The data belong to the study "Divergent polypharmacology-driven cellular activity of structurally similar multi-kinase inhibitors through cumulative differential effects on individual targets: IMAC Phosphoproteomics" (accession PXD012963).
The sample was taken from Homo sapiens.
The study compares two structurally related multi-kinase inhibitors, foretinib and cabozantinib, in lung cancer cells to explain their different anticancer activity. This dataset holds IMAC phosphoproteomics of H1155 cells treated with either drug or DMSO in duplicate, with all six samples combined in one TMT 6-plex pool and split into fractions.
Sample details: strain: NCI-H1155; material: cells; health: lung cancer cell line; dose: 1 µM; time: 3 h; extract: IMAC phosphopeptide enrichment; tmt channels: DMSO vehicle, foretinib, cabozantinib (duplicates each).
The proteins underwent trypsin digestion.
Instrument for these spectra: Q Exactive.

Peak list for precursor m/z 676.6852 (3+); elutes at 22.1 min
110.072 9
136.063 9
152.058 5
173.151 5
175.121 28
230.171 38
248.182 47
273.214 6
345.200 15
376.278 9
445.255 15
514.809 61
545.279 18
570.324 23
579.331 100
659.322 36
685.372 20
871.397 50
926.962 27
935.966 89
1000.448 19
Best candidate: [+229.1629]-DAENPDEPK[+229.1629]EGVNR
Certainty: 99%
Chemical formula: C79[13C]8H140N22[15N]2O31 | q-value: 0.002 | Residues the ladder does not order: A2-E3, P5-D6, P8-E10, G11-N13
Labelled peaks: 175.12 [y1+] | 445.26 [y4+] | 514.81 [y7++] | 579.33 [y8++] | 685.37 [y10++] | 345.20 [b1+] | 545.28 [b3+] | 659.32 [b4+] | 871.40 [b6+] | 1000.45 [b7+] | 570.32 [y8-H2O++] | 230.17 [whole tag]